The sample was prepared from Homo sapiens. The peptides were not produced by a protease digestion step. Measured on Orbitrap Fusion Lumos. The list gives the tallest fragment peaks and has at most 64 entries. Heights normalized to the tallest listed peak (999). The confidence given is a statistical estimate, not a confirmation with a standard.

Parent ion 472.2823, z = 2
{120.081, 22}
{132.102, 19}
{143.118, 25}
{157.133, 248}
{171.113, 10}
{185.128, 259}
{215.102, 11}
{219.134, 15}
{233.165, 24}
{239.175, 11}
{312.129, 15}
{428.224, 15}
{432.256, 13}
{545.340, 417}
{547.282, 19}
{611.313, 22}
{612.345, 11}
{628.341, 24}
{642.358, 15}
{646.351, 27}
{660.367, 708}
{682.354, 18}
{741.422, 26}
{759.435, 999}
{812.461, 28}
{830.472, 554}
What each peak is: 132.102 is y1 +L; 219.134 is y2 +S; 545.340 is y5 +GRL; 660.367 is y6 +D; 759.435 is y7 +V; 830.472 is y8 +A; 185.128 is b2 +LA; 612.345 is b6; 812.461 is b8 +LS; 642.358 is y6-H2O; 741.422 is y7-H2O; 157.133 is a2; 143.118 is int. AV-CO; 171.113 is int. AV; 215.102 is int. VD; 428.224 is int. VDGR
Potential peptides:
- LAVDGRLSL (confidence 0.99)
Elemental formula: C41H74N12O13 | Theoretical neutral mass: 942.5498 Da | Explained intensity: 95% | Species: Homo sapiens | Observed mass: 942.550 Da | Order not shown by the fragments: G5-R6